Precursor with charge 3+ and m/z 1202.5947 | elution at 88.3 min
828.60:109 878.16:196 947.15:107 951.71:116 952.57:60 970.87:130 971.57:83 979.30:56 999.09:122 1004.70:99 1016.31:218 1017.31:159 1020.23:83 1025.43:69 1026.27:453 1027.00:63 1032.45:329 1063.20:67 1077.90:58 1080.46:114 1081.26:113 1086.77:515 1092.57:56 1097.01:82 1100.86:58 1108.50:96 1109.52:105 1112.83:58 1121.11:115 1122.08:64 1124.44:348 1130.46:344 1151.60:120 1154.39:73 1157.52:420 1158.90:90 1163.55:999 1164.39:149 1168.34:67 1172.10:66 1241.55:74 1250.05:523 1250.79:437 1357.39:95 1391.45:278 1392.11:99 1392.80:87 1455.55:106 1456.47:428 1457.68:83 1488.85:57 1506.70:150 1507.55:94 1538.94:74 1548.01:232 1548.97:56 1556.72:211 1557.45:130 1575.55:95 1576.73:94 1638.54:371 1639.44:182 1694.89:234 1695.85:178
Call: WLHGNEELSPESYLVFEPLKEPGEGATTYLVT [leaning]
Marked peaks: y11 1108.50, y19^2+ 1032.45, y21^2+ 1157.52, b8 979.30, b10 1163.55, b14^2+ 828.60, b15^2+ 878.16, b16^2+ 951.71, b17^2+ 1016.31, b19^2+ 1121.11, b21^2+ 1250.05, b24^2+ 1391.45, b26^2+ 1455.55, y28^2+ or b28^2+ 1556.72, b10 13C 1164.39

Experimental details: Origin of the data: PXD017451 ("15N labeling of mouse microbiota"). Experimental condition: organism: Mus musculus gut microbiota; material: stool; treatment: 15N-labelled diet; mixture: labelled sample plus unlabelled day 0 reference. Digestion: trypsin. Instrument: LTQ Orbitrap Elite, CID. Fragment masses are of low resolution, good to about 0.5 m/z.